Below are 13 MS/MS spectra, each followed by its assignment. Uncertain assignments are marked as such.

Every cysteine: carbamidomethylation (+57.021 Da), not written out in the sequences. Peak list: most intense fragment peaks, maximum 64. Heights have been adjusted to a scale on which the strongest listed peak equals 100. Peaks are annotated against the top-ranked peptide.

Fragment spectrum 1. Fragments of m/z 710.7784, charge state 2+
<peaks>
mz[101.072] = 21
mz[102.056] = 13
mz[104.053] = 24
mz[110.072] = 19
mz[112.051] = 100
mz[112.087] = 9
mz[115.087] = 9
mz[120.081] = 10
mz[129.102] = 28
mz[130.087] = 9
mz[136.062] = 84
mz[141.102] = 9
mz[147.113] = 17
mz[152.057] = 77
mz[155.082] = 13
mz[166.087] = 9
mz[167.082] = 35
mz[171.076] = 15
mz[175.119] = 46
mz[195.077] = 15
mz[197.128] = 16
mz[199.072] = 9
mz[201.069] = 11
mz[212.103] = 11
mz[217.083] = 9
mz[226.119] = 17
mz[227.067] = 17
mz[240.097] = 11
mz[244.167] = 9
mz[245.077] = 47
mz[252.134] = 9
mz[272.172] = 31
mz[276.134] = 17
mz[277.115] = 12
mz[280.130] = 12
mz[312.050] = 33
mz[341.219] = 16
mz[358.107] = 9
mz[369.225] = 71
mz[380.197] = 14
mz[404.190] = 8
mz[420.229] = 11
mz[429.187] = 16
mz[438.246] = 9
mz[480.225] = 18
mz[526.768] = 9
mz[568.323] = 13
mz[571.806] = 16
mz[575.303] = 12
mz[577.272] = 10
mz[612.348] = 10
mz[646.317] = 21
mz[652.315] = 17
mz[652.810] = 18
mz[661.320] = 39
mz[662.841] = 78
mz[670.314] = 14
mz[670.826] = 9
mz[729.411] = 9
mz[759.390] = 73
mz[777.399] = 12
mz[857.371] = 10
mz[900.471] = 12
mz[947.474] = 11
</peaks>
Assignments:
ion	m/z
a1	102.056
M immonium	104.053
H immonium	110.072
R-NH3 immonium	112.087
y1	175.119
a2	217.083
b2-H2O	227.067
b2	245.077
y2	272.172
b3-H2O	358.107
y3	369.225
y7-H3PO4^2	380.197
y7^2	429.187
y4-H3PO4	438.246
y5-H3PO4	575.303
y7-H3PO4	759.390
y7	857.371
y9-H3PO4	947.474
Match: EDMSTPSHS(ph)PPR, 98%
Explained intensity: 32%

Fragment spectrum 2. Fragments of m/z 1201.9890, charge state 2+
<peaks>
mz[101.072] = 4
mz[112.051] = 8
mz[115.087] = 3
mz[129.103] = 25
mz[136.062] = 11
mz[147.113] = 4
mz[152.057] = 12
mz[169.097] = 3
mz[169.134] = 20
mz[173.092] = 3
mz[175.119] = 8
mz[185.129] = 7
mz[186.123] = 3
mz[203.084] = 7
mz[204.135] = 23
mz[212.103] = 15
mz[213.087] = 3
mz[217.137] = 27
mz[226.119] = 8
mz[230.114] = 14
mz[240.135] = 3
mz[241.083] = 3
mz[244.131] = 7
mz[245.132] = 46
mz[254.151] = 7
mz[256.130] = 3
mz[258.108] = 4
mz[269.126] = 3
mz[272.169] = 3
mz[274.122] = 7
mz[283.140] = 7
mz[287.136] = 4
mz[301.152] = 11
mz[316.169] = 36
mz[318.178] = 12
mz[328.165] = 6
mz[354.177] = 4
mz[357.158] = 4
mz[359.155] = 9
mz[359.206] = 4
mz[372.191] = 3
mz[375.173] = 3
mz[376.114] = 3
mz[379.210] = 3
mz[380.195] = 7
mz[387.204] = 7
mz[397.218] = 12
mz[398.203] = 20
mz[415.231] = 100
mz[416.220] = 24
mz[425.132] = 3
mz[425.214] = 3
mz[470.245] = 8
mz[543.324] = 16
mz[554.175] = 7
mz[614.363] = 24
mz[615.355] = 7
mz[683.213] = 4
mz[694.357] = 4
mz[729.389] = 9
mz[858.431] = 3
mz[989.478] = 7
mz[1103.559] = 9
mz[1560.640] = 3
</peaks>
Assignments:
ion	m/z
Q immonium	101.072
y1-H2O	129.103
y1	147.113
internal AT	173.092
y2-H2O	186.123
internal MA	203.084
y2	204.135
internal PN	212.103
a2	217.137
internal AAT-H2O	226.119
internal TQ	230.114
internal AAT	244.131
b2	245.132
internal QE	258.108
internal PNG	269.126
internal MAA	274.122
y3-NH3	301.152
b3	316.169
y3	318.178
internal TQE	359.155
internal AATQ	372.191
internal MAAT	375.173
b4	387.204
y4-H2O	397.218
y4-NH3	398.203
y4	415.231
b5-H2O	470.245
y5	543.324
y6	614.363
y7	729.389
y8	858.431
y9	989.478
y14-H3PO4	1560.640
Match: LMAATQEES(ph)DEEMEDAKPNGK, 85%; alternatively LMAAT(ph)QEESDEEMEDAKPNGK, 10%
The doubt is over which residue is modified.
Explained intensity: 71%

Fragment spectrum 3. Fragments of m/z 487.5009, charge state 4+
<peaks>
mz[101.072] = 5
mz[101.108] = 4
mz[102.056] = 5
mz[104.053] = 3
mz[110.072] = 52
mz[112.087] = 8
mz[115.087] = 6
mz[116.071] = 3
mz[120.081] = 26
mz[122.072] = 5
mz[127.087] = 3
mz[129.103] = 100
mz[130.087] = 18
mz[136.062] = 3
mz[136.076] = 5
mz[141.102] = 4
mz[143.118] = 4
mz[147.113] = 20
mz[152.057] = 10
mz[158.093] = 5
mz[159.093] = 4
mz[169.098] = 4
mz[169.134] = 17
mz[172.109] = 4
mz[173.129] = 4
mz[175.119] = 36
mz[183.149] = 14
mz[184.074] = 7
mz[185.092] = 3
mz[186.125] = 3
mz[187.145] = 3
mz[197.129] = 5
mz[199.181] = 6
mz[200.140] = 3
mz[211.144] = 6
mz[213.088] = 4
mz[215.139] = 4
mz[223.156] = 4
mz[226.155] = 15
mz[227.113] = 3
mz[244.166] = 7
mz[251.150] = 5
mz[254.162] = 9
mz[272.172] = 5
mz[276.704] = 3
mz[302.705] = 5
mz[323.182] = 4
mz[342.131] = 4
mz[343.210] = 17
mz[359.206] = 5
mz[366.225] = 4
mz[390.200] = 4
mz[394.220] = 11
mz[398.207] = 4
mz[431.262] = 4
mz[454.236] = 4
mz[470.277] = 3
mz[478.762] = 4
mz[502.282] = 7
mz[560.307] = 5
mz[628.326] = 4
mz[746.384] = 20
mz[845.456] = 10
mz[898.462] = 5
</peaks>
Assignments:
ion	m/z
E immonium	102.056
H immonium	110.072
R-NH3 immonium	112.087
y1-NH3	158.093
y3^2	172.109
y1	175.119
b2	254.162
b3-H3PO4	323.182
internal PDE	342.131
y3	343.210
b4-H3PO4	394.220
y8	898.462
Match: RPS(ph)APPILHPDELTPAR, 85%
Explained intensity: 27%

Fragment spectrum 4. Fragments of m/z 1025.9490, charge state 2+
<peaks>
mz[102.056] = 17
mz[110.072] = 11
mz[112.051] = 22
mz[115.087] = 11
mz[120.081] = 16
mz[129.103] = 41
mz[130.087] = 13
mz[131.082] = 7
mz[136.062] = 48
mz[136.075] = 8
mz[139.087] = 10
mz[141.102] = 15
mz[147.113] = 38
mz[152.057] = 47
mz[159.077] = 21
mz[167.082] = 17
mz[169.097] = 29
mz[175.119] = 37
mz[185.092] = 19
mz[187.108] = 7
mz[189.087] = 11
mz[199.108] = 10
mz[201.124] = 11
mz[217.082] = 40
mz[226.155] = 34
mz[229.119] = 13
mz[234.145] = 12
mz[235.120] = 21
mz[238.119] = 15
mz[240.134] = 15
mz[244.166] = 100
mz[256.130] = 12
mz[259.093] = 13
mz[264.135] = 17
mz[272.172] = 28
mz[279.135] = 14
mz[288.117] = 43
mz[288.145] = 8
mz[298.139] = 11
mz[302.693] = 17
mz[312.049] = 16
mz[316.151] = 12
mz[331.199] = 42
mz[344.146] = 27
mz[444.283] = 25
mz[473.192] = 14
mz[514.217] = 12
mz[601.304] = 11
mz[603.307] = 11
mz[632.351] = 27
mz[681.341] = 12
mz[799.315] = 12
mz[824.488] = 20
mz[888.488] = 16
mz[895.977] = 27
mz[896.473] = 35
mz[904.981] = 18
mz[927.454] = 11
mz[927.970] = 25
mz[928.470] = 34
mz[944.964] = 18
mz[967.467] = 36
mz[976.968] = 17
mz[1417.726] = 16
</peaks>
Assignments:
ion	m/z
E immonium	102.056
y1-H2O	129.103
y1-NH3	130.087
y1	147.113
a2	189.087
b2	217.082
y2-H2O	226.155
y2	244.166
b3	288.117
y3	331.199
y4	444.283
y8-CH4SO	824.488
y8	888.488
precursor-H3PO4^2	976.968
Match: SEAIAS(ph)SRNS(ph)PLSM(ox)LSPK, 50%; alternatively SEAIASS(ph)RNS(ph)PLSM(ox)LSPK, 30%; alternatively SEAIAS(ph)S(ph)RNSPLSM(ox)LSPK, 10%
The doubt is over which residue is modified.

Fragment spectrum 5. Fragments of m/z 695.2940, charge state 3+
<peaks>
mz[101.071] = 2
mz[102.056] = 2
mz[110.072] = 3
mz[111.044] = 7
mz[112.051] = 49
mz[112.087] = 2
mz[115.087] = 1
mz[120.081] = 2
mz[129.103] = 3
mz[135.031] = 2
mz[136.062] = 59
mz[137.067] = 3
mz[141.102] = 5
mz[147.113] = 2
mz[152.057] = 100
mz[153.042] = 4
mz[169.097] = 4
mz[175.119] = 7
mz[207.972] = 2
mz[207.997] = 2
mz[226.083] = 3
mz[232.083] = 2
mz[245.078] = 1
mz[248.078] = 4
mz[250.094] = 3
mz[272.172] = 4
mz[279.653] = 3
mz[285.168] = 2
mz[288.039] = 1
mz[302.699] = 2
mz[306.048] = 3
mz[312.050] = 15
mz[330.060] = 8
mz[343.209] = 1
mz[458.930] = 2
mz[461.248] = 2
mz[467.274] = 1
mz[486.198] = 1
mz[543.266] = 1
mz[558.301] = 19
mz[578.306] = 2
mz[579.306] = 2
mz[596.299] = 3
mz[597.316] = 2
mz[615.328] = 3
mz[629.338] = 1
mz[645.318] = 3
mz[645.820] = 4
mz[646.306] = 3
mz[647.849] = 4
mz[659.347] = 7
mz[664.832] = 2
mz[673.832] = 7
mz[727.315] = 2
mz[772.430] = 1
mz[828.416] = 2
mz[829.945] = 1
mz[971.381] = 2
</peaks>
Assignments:
ion	m/z
Q immonium	101.071
E immonium	102.056
R-NH3 immonium	112.087
y1	175.119
y5^2	279.653
b2	285.168
y4	461.248
b9-H3PO4^2	486.198
b5	543.266
y5	558.301
y6	659.347
b7-H3PO4	727.315
y7	772.430
b9-H3PO4	971.381
Match: RQGSNS(ph)DEDENLTPAQSR, 85%; alternatively RQGS(ph)NSDEDENLTPAQSR, 5%
The doubt is over which residue is modified.
Explained intensity: 14%

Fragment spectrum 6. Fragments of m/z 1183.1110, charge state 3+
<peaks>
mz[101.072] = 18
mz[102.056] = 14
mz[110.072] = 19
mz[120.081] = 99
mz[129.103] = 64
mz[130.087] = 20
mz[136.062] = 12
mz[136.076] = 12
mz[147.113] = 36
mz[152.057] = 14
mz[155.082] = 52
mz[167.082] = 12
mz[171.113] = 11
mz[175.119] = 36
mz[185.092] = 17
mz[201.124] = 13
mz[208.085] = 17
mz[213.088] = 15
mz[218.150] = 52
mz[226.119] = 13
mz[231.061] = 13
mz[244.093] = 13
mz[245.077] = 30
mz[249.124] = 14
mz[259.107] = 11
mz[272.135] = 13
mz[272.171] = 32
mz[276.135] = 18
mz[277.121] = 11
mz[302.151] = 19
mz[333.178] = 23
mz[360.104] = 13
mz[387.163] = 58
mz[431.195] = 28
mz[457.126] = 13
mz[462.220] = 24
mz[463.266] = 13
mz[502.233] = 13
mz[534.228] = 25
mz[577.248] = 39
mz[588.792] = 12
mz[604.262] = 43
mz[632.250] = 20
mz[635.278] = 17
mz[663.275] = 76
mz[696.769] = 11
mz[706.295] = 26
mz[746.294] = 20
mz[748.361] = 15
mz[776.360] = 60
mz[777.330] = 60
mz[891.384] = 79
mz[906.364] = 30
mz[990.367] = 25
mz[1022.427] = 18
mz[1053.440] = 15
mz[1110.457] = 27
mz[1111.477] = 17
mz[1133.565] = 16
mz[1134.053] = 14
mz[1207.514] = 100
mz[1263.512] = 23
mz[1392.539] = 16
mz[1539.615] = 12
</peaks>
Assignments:
ion	m/z
Q immonium	101.072
E immonium	102.056
F immonium	120.081
y1-H2O	129.103
y1-NH3	130.087
y1	147.113
internal PG	155.082
y2-NH3	201.124
y2	218.150
internal DD	231.061
internal QD	244.093
internal DE	245.077
internal FE-CO	249.124
b4-NH3^2	259.107
b2	272.135
internal FQ	276.135
internal FE	277.121
internal PGF	302.151
y3	333.178
internal DDE	360.104
b3	387.163
internal PGFE	431.195
y4	462.220
internal PGFEA	502.233
b4	534.228
y5	577.248
y11^2	604.262
b11-H3PO4^2	632.250
a5	635.278
b5	663.275
b12-H3PO4^2	696.769
y6	706.295
a6	748.361
b6	776.360
y7	777.330
b7	891.384
y8	906.364
b8	1022.427
y9	1053.440
y10	1110.457
y11	1207.514
b12-H3PO4	1392.539
b13-H3PO4	1539.615
Match: RDDFELDMS(ph)GDEFQDDDETPGFEAEDEDAK, 99%
Explained intensity: 79%

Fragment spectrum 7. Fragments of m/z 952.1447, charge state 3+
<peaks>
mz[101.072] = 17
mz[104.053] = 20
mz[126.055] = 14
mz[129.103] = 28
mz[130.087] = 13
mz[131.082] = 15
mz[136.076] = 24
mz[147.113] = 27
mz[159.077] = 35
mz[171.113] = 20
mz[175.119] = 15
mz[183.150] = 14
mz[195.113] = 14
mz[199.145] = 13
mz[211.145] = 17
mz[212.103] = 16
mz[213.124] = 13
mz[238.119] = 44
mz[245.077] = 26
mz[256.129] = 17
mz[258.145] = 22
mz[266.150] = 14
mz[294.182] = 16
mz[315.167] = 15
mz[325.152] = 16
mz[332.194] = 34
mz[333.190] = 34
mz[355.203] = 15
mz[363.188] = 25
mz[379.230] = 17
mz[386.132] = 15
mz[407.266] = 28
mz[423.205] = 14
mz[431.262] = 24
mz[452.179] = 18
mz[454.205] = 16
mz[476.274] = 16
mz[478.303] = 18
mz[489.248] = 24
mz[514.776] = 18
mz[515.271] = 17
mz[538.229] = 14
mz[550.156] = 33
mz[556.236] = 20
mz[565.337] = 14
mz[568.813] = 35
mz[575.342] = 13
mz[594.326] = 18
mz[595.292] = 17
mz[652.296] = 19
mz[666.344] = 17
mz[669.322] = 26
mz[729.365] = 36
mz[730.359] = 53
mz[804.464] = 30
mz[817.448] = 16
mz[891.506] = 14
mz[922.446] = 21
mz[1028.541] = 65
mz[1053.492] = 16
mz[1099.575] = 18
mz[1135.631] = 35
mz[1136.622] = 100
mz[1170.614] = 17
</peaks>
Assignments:
ion	m/z
Q immonium	101.072
y1-H2O	129.103
y1-NH3	130.087
y1	147.113
internal PGT-H2O	238.119
internal PGT	256.129
y2-H2O	258.145
internal PPA	266.150
y3	363.188
internal PNGGQ	454.205
y4	476.274
internal PPAIV	478.303
y10^2	514.776
b5-H2O	550.156
internal PPAIVS	565.337
y5	575.342
y8	817.448
y10	1028.541
y11	1099.575
y24-NH3^2	1135.631
y12	1170.614
Match: SDS(ph)PTPPAIVSPGTVVVAAPNGGQVLSEK, 40%; alternatively SDSPT(ph)PPAIVSPGTVVVAAPNGGQVLSEK, 20%; alternatively S(ph)DSPTPPAIVSPGTVVVAAPNGGQVLSEK, 15%; alternatively SDSPTPPAIVS(ph)PGTVVVAAPNGGQVLSEK, 10%
The doubt is over which residue is modified.

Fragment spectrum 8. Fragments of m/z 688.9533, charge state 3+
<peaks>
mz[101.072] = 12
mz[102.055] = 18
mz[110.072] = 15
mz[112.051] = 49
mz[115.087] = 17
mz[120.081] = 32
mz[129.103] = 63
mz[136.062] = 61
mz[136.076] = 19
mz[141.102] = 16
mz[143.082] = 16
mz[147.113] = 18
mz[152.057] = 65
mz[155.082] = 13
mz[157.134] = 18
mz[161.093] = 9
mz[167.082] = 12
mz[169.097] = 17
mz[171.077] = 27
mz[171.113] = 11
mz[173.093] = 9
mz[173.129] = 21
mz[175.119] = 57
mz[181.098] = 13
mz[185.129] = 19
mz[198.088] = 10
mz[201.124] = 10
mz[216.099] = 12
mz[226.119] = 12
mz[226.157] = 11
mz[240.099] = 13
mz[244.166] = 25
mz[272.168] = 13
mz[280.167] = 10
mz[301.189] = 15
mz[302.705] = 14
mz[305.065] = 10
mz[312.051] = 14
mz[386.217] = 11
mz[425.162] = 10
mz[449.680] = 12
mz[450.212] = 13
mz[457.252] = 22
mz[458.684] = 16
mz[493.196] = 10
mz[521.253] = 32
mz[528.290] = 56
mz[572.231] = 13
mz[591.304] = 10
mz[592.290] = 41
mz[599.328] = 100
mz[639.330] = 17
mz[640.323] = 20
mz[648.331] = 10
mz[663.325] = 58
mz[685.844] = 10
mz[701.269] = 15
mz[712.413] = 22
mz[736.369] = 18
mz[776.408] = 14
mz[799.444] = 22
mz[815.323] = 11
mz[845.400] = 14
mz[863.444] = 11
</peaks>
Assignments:
ion	m/z
Q immonium	101.072
E immonium	102.055
H immonium	110.072
F immonium	120.081
y1	175.119
b2	305.065
y3-CH4SO	386.217
b4-H3PO4	425.162
y3	450.212
y4-CH4SO	457.252
b8-H3PO4^2	458.684
y4	521.253
y5-CH4SO	528.290
b5-H3PO4	572.231
y5	592.290
y6-CH4SO	599.328
y6	663.325
b6-H3PO4	701.269
y7-CH4SO	712.413
y7	776.408
y8-CH4SO	799.444
b7-H3PO4	815.323
y8	863.444
Match: S(ph)HM(ox)AFENTSTSIAAAQM(ox)R, 99%
Explained intensity: 44%

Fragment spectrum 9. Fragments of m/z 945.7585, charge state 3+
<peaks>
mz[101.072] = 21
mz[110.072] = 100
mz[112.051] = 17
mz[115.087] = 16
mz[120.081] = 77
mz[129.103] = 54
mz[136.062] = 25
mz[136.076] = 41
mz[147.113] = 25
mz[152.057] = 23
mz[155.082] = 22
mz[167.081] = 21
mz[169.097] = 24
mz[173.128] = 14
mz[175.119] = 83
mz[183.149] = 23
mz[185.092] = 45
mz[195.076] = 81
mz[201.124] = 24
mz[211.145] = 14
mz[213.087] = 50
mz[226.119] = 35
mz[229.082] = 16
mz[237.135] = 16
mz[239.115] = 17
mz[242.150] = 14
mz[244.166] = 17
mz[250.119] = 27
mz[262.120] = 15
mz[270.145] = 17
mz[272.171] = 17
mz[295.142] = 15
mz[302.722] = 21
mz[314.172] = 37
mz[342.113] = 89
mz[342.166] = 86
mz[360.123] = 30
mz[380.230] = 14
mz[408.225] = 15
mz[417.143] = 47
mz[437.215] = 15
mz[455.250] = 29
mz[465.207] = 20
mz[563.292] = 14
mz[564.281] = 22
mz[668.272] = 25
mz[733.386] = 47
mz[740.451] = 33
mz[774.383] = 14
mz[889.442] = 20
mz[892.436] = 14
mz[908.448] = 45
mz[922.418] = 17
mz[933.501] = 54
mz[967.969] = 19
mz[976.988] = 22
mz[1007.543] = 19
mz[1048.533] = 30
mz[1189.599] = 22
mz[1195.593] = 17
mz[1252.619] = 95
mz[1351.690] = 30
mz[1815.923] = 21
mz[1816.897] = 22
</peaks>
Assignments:
ion	m/z
Q immonium	101.072
H immonium	110.072
F immonium	120.081
internal GP	155.082
internal PA	169.097
internal TV-CO	173.128
y1	175.119
internal TV	201.124
b2-H3PO4	213.087
internal GPA	226.119
internal VH	237.135
internal TH	239.115
internal QI	242.150
internal PAT	270.145
b3-H3PO4	360.123
b4-H3PO4	417.143
internal HPET	465.207
internal PETHV	564.281
y6	733.386
y16^2	908.448
b9-H3PO4	922.418
y8	933.501
y17-H2O^2	967.969
y17^2	976.988
y9	1048.533
y22^2	1189.599
y10	1195.593
y11	1252.619
y12	1351.690
Match: (ac)-S(ph)TM(ox)GPATVHPETHVGFDSITSQIER, 70%; alternatively (ac)-ST(ph)M(ox)GPATVHPETHVGFDSITSQIER, 25%
The doubt is over which residue is modified.

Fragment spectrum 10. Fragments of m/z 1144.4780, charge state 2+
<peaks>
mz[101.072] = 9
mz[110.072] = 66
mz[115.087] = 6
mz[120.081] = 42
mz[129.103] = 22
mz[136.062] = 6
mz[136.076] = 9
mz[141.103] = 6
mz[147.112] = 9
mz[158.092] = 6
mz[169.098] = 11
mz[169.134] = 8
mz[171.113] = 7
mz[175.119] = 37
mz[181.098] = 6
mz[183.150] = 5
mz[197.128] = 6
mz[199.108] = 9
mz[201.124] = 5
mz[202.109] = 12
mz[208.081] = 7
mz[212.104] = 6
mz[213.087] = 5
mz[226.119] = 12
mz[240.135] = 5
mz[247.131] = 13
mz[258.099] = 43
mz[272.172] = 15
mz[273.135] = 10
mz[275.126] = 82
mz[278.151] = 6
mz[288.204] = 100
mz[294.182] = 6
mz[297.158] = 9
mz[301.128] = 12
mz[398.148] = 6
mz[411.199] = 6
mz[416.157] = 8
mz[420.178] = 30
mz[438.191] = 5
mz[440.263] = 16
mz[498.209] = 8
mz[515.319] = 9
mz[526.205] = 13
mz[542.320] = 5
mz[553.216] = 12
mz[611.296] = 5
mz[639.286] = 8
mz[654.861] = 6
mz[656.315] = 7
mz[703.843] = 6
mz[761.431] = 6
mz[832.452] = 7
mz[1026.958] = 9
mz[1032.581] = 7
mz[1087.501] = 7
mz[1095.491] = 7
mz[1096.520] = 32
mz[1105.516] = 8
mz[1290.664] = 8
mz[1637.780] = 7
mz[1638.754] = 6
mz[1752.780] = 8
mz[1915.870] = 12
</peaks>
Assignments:
ion	m/z
H immonium	110.072
Y immonium	136.076
y1-NH3	158.092
internal GI	171.113
y1	175.119
internal SL	201.124
a2	247.131
internal HY-CO	273.135
b2	275.126
y2	288.204
internal HY	301.128
internal HYD	416.157
b3-H2O	420.178
b3	438.191
b4	553.216
y8	832.452
y18-H3PO4^2	1026.958
y10	1032.581
precursor-H3PO4^2	1095.491
y12	1290.664
y15-H3PO4	1637.780
y16-H3PO4	1752.780
y17-H3PO4	1915.870
Match: HHYDYS(ph)DEESLASTGIDIR, 98%
Explained intensity: 52%

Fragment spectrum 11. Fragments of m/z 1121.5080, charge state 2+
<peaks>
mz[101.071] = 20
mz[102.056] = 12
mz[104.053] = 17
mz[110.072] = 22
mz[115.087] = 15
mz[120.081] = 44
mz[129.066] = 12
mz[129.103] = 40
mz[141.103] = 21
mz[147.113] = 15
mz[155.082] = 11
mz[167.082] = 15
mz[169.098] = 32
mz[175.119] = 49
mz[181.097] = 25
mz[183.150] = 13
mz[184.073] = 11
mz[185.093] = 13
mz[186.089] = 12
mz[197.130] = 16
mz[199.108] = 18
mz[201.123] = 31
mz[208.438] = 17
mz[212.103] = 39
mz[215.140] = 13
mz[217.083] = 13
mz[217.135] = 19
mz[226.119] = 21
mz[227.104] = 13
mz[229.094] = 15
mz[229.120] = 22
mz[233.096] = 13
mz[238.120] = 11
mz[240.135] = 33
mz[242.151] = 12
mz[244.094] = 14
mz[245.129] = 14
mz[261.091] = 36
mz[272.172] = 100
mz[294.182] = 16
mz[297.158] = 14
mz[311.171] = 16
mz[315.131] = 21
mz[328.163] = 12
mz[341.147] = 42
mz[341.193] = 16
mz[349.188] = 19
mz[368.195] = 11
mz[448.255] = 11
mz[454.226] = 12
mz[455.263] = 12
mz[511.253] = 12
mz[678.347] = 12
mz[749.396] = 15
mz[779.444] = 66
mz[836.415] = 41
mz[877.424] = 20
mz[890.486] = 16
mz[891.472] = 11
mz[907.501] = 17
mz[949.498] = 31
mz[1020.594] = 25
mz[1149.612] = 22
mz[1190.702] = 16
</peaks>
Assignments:
ion	m/z
E immonium	102.056
F immonium	120.081
y1	175.119
y2-NH3	245.129
b4-H3PO4	315.131
y3	349.188
y4	448.255
y6	678.347
y8	836.415
y9	949.498
y11	1149.612
Match: S(ph)SGTPFSDSFSIISATEVSSR, 30%; alternatively SSGT(ph)PFSDSFSIISATEVSSR, 30%; alternatively SSGTPFSDS(ph)FSIISATEVSSR, 15%; alternatively SSGTPFS(ph)DSFSIISATEVSSR, 10%
The doubt is over which residue is modified.

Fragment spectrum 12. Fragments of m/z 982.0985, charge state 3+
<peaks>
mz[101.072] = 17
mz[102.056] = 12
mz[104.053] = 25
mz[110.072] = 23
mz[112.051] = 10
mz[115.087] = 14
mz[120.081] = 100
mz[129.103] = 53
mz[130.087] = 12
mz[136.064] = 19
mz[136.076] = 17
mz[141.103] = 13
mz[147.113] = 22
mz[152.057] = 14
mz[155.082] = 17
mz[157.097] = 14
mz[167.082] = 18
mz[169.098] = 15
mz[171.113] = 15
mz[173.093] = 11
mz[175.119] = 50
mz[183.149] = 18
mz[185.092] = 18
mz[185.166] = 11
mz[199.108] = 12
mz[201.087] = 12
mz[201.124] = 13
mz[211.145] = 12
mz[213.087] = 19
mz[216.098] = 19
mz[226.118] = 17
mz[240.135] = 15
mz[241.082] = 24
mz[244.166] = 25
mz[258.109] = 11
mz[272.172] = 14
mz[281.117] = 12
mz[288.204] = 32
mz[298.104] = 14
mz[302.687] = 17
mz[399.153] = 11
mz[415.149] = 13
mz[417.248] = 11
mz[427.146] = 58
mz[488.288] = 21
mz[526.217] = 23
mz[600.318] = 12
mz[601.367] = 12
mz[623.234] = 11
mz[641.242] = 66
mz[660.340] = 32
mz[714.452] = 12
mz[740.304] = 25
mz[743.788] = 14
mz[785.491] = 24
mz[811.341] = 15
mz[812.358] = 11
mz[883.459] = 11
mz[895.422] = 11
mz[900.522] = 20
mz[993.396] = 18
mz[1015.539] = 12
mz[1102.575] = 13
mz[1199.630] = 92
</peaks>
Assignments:
ion	m/z
Q immonium	101.072
E immonium	102.056
M immonium	104.053
a2	171.113
y1	175.119
b2	199.108
y2	288.204
internal PSDD	415.149
y3	417.248
y4	488.288
y11^2	600.318
y5	601.367
y6	714.452
y7	785.491
b8-H3PO4	895.422
y8	900.522
b8	993.396
y9	1015.539
y10	1102.575
y11	1199.630
Match: TPS(ph)QQELEMTNM(ox)AGMPSDDALLAEIR, 50%; alternatively TPS(ph)QQELEMTNMAGM(ox)PSDDALLAEIR, 20%; alternatively T(ph)PSQQELEMTNM(ox)AGMPSDDALLAEIR, 15%; alternatively TPS(ph)QQELEM(ox)TNMAGMPSDDALLAEIR, 15%
The doubt is over which residue is modified.

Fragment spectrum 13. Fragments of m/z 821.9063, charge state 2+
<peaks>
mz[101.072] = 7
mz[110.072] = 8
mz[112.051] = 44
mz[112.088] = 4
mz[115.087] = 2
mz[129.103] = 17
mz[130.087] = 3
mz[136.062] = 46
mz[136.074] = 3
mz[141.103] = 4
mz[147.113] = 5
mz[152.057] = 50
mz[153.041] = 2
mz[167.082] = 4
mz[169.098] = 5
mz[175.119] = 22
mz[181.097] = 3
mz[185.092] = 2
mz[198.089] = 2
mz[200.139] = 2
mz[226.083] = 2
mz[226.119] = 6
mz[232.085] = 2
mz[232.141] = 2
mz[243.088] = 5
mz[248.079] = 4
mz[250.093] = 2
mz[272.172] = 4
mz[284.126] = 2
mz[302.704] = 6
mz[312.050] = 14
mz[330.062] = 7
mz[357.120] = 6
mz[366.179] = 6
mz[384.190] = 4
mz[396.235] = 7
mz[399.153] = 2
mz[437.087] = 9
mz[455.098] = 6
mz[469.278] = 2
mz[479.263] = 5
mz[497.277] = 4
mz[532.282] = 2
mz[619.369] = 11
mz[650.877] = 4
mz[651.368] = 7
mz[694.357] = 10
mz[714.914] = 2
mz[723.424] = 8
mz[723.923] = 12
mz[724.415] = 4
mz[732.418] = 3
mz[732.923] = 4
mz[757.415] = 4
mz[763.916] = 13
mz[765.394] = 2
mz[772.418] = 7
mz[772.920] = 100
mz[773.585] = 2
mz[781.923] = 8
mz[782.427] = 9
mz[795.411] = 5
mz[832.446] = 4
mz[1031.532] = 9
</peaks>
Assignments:
ion	m/z
Q immonium	101.072
R-NH3 immonium	112.088
a2	141.103
b2	169.098
y1	175.119
b4-H2O	366.179
b4	384.190
a5	469.278
b5-H2O	479.263
b5	497.277
y5	532.282
b7-H2O	732.418
precursor-H3PO4^2	772.920
y8-H3PO4	795.411
Match: APQSIPRPPS(ph)AQASR, 70%; alternatively APQSIPRPPSAQAS(ph)R, 20%
The doubt is over which residue is modified.

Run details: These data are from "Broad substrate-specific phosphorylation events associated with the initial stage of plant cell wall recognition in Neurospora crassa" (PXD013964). Sample from Neurospora crassa. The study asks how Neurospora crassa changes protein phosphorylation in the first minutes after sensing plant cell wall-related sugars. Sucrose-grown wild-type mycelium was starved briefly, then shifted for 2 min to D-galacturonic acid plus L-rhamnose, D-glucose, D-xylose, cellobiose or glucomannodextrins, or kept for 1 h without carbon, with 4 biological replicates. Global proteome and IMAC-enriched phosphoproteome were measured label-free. The peptides result from digestion with trypsin. Measured on Q Exactive.